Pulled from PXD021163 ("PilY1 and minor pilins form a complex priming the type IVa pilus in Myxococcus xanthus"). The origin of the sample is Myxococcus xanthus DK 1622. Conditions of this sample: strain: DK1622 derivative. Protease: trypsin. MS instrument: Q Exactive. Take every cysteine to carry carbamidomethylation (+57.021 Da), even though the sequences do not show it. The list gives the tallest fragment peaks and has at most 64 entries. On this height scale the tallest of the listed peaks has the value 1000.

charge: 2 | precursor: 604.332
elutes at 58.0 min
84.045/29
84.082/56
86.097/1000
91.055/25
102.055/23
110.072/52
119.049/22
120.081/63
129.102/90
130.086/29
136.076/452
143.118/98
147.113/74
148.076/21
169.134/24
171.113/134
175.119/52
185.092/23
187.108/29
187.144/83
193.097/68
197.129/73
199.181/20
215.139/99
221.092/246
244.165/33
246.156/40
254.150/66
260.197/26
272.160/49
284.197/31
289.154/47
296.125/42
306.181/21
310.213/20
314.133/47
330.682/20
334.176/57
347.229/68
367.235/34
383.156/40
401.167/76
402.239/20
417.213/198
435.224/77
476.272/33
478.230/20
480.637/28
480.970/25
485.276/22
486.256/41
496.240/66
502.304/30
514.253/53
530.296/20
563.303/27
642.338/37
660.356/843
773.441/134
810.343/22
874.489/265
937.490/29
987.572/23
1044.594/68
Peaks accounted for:
y1 +K 147.113
y2 +L 260.197
y3 +S 347.229
y4 +E 476.272
y5 +S 563.303
y6 +P 660.356
y6^2 330.682
y7 +I 773.441
y8 +T 874.489
y9 +I 987.572
y10 +G 1044.594
b2 +YG 221.092
b3 +I 334.176
b4 +T 435.224
y1-H2O 129.102
y1-NH3 130.086
b4-H2O 417.213
b5-H2O 530.296
a2 193.097
a3 306.181
internal GI-CO 143.118
internal GI 171.113
internal PS 185.092
internal IT-CO 187.144
internal IT-H2O 197.129
internal IT 215.139
internal GIT-H2O 254.150
internal GIT 272.160
internal PSE-H2O 296.125
internal PSE 314.133
internal PSES 401.167
internal PSESL 514.253
immonium E-H2O 84.045
immonium K-NH3 84.082
immonium L/I 86.097
immonium E 102.055
immonium Y 136.076
Suggested sequence: YGITIPSESLK
Confidence: 0.99
Modified residues: none; Explained intensity: 84%; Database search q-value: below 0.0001; Protein match: Carrier domain-containing protein (MXAN_4291, Q1D4F7)